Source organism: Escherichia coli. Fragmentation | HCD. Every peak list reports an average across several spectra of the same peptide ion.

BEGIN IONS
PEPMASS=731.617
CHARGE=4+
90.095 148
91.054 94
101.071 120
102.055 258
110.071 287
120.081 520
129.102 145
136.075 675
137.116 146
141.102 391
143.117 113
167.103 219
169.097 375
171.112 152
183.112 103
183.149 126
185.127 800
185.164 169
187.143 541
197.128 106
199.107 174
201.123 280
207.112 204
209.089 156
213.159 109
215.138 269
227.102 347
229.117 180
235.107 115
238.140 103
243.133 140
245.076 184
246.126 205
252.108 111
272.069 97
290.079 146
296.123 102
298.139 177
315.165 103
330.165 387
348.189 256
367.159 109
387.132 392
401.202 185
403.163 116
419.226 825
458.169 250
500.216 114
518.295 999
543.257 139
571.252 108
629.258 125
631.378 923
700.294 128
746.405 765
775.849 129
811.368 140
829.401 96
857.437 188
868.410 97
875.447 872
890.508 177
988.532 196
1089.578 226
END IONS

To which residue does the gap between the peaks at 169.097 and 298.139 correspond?
Gap: 129.042 | Match: glutamate (E) | Residue mass: 129.043

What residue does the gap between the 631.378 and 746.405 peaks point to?
A difference of 115.027 is observed; it matches aspartate (D), residue mass 115.027.

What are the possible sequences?
1. APEC[+58.0055]IEFANK[+8.0142]HNMALVTIEDLVAYR[+10.0083] [0.99]

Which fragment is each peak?
| m/z | ion |
|---|---|
| 185.127 | y1 |
| 348.189 | y2 |
| 419.226 | y3 |
| 518.295 | y4 |
| 631.378 | y5 |
| 746.405 | y6 |
| 875.447 | y7 |
| 988.532 | y8 |
| 1089.578 | y9 |
| 169.097 | b2 |
| 298.139 | b3 |
| 868.410 | b15 2+ |
| 857.437 | y7-H2O |
| 141.102 | a2 |
| 143.117 | int(VA-CO) |
| 171.112 | int(VA) |
| 183.112 | int(VT-H2O) |
| 185.164 | int(LV-CO) |
| 187.143 | int(TI-CO) |
| 197.128 | int(TI-H2O) |
| 199.107 | int(PE-CO) |
| 201.123 | int(VT) |
| 207.112 | int(AY-CO) |
| 209.089 | int(PE-H2O) |
| 213.159 | int(LV) |
| 215.138 | int(TI) |
| 227.102 | int(PE) |
| 229.117 | int(DL) |
| 235.107 | int(AY) |
| 243.133 | int(IE) |
| 245.076 | int(ED) |
| 252.108 | int(HN) |
| 102.055 | immonium E |
| 110.071 | immonium H |
| 120.081 | immonium F |
| 136.075 | immonium Y |

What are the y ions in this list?
y1, y2, y3, y4, y5, y6, y7, y8 and y9.

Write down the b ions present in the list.
b2, b3 and b15.

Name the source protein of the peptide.
3,4-dihydroxy-2-butanone 4-phosphate synthase (ribB, P0A7J0), residues 185 to 209.